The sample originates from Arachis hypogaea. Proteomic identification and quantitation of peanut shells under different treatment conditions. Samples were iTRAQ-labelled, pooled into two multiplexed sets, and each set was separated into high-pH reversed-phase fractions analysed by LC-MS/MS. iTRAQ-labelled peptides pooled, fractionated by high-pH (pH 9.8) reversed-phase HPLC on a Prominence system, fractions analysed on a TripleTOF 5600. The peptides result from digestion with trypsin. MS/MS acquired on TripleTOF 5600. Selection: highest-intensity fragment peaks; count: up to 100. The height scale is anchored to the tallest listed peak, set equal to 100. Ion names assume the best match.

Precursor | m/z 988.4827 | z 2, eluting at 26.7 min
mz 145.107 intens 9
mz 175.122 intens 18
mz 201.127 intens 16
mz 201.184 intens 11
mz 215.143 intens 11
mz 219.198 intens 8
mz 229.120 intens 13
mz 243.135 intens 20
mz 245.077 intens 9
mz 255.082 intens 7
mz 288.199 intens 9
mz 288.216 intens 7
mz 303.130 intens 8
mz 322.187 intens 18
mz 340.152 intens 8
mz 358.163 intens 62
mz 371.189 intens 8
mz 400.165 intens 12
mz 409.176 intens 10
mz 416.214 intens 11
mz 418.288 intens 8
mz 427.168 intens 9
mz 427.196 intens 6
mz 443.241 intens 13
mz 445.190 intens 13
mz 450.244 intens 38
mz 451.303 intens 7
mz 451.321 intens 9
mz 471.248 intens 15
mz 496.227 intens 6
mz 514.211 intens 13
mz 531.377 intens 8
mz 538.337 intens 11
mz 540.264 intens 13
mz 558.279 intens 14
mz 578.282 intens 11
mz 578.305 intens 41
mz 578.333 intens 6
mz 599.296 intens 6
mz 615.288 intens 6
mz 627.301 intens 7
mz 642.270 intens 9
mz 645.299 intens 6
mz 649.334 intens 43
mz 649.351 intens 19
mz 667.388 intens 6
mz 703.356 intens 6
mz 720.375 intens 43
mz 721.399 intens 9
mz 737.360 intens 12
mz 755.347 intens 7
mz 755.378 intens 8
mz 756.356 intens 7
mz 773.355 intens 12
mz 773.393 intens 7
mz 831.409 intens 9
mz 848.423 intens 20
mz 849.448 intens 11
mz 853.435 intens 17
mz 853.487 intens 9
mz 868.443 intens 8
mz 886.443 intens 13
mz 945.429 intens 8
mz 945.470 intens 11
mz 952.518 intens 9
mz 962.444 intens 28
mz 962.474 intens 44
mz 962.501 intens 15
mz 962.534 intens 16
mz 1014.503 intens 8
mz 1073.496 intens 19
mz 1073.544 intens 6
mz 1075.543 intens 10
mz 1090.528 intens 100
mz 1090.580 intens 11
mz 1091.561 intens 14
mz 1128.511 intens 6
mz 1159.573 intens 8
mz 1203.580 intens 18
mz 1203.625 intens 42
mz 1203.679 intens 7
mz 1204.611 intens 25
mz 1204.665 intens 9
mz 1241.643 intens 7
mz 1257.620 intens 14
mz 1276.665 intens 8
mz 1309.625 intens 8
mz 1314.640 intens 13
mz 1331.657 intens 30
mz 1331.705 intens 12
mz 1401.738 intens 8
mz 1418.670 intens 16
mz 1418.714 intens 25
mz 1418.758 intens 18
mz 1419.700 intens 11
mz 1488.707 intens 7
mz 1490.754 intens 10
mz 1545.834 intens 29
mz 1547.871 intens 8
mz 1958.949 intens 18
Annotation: y1 (175.122); a2 (215.143); b2 (243.135); int(ED) (245.077); int(SSQ) (303.130); y2 (322.187); b3-H2O (340.152); b3 (358.163); int(LSSQ) (416.214); int(EDLS) (445.190); y3 (450.244); b4 (471.248); b5-H2O (540.264); b5 (558.279); y4 (578.305); b6-H2O (627.301); b6 (645.299); y5 (649.334); y6-NH3 (703.356); y6 (720.375); b7-H2O (755.347); b7-NH3 (756.356); b7 (773.355); y7-NH3 (831.409); y7 (848.423); b8-H2O (868.443); b8 (886.443); y8-NH3 (945.470); y8 (962.474); b9 (1014.503); y9-NH3 (1073.496); y9 (1090.528); y10 (1203.625); b12-H2O (1309.625); y11-NH3 (1314.640); y11 (1331.705); y12 (1418.714); y13-NH3 (1488.707)
Peptide call: IEDLSSQLQNQAAQQFR - 99%
Elemental formula: C83H134N26O30
Mass error: -12.7 ppm
Matched intensity: 52%
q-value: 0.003